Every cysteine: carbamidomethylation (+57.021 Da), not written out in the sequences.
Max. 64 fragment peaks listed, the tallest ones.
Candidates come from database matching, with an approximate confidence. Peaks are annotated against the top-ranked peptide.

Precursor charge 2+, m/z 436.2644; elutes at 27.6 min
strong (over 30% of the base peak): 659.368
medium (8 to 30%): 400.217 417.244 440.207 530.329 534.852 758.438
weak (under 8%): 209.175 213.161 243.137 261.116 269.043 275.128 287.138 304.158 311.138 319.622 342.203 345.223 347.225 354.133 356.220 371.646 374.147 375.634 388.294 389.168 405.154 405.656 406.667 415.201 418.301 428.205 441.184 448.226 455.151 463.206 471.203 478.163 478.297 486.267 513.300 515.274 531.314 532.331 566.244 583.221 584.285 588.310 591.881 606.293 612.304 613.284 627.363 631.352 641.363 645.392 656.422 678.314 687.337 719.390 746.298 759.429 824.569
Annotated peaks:
- y2 +ER, 304.158
- y3 +L, 417.244
- y4 +I, 530.329
- y5 +E, 659.368
- y6 +V, 758.438
- b2 +LV, 213.161
- b3 +E, 342.203
- y2-NH3, 287.138
- y3-NH3, 400.217
- y4-NH3, 513.300
- y5-H2O, 641.363
Putative peptide: LVEILER
Chance of being right: 65%
Lower-ranked matches: LVEIIER (30%)
The I/L forms fit the peaks equally well.

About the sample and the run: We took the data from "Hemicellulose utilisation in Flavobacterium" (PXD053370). The sample analysed here came from Flavobacterium sp. F52. Experimental condition: material: whole cells; medium: minimal A medium with glucose. Proteins were proteolysed with trypsin. Instrument used: Orbitrap Fusion.